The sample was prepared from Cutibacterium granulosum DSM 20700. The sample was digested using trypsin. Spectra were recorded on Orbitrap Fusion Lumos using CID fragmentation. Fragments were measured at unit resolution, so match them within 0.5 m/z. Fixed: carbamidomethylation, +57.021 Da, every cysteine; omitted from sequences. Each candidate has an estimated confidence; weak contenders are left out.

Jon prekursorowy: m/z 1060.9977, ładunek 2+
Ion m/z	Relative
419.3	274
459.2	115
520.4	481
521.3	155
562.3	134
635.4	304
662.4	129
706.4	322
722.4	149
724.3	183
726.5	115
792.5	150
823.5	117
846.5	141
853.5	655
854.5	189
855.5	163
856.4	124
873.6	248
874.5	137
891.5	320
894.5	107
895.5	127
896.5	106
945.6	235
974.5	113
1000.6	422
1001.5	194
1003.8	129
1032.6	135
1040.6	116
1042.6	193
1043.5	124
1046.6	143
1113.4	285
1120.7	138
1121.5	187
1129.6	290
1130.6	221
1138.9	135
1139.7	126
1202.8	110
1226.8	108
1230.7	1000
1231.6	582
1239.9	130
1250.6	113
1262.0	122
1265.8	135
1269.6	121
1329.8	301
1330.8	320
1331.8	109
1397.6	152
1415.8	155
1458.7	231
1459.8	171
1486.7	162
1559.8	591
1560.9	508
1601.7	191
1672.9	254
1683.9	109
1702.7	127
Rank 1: FGN[Deamidated]EITEVTEFFADTPFR
ID confidence: 90%
Next best: none in contention
Mods: deamidation on N3 | Chemical formula: C98H137N21O32 | Explained intensity: 66% | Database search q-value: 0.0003 | From protein: Aspartate--tRNA(Asp/Asn) ligase (aspS, A0A9X5LU67) | Position in protein: 290-307 | Organism: Cutibacterium granulosum | Precursor neutral mass: 2119.981 Da | Order taken from the database: F1-E4, P16-R18
Ions assigned: 419.3 y3 | 520.4 y4 | 635.4 y5 | 706.4 y6 | 853.5 y7 | 1000.6 y8 | 1129.6 y9 | 1230.7 y10 | 1329.8 y11 | 1458.7 y12 | 1559.8 y13 | 1672.9 y14 | 562.3 b5 | 792.5 b7 | 891.5 b8 | 1121.5 b10 | 1415.8 b12 | 1486.7 b13 | 1601.7 b14 | 1702.7 b15 | 873.6 b8-H2O | 974.5 b9-H2O | 1250.6 b11-H2O | 1397.6 b12-H2O | 521.3 y4 13C | 854.5 y7 13C | 1001.5 y8 13C | 1130.6 y9 13C | 1231.6 y10 13C | 1459.8 y12 13C | 1560.9 y13 13C